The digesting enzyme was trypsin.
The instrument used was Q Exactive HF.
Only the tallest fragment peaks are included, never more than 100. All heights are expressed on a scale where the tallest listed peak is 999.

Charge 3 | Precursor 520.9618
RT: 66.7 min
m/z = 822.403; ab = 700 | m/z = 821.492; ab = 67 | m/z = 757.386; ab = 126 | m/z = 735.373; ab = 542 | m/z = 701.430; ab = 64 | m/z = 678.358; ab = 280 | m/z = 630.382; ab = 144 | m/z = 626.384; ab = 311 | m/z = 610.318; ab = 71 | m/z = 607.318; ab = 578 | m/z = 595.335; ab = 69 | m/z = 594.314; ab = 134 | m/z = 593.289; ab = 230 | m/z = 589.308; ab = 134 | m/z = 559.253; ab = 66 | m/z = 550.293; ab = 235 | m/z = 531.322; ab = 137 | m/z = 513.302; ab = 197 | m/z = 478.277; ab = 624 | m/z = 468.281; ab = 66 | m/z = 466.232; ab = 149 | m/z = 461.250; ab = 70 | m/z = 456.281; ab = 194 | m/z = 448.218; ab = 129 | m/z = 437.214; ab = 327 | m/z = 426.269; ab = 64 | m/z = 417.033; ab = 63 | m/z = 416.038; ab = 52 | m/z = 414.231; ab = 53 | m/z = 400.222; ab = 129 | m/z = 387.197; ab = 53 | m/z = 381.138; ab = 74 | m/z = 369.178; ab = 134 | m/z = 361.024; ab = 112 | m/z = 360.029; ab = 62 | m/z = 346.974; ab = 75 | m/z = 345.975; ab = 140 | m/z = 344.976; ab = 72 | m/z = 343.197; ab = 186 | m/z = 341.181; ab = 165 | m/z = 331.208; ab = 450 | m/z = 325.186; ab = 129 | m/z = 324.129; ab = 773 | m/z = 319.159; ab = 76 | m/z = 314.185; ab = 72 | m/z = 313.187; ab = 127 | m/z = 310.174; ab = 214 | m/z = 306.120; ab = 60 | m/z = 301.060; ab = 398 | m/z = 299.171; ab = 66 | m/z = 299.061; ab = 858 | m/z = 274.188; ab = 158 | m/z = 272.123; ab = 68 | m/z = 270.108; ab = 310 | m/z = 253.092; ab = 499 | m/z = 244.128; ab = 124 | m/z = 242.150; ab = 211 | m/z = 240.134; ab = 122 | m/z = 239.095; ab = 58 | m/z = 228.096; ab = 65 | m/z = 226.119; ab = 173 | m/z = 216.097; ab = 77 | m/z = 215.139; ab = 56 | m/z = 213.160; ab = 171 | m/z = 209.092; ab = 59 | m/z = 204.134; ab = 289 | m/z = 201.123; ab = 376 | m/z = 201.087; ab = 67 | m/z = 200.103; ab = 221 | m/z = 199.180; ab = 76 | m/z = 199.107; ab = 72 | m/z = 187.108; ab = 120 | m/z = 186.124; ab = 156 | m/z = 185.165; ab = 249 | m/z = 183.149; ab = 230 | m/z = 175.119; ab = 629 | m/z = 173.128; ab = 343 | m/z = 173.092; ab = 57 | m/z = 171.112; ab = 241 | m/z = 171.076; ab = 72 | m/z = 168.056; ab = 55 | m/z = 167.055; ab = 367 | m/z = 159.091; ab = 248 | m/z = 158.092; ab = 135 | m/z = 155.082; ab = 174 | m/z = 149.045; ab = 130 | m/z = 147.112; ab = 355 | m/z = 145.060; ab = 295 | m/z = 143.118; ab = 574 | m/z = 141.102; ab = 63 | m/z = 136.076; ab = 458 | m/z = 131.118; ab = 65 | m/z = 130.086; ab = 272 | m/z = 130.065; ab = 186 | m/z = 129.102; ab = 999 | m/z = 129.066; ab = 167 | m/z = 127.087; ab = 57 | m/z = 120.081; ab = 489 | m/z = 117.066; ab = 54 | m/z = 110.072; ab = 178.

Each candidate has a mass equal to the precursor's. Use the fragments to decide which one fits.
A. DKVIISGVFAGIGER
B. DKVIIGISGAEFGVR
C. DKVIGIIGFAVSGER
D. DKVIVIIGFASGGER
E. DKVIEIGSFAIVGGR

Answer: B
Matching the b and y ions to the spectrum gives 4 for A, 12 for B, 8 for C, 4 for D and 4 for E.

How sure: 98%
Assigned peaks:
imm(F) 120.081
y1-NH3+ 158.092
y1+ 175.119
int(SGA) 216.097
b2-H2O+ 226.119
b2+ 244.128
y2+ 274.188
y3-NH3+ 314.185
b3-H2O+ 325.186
y3+ 331.208
b3+ 343.197
b4+ 456.281
y4-NH3+ 461.250
y4+ 478.277
y5-H2O+ 589.308
y5+ 607.318
b6+ 626.384
y6+ 678.358
y7+ 735.373
y8+ 822.403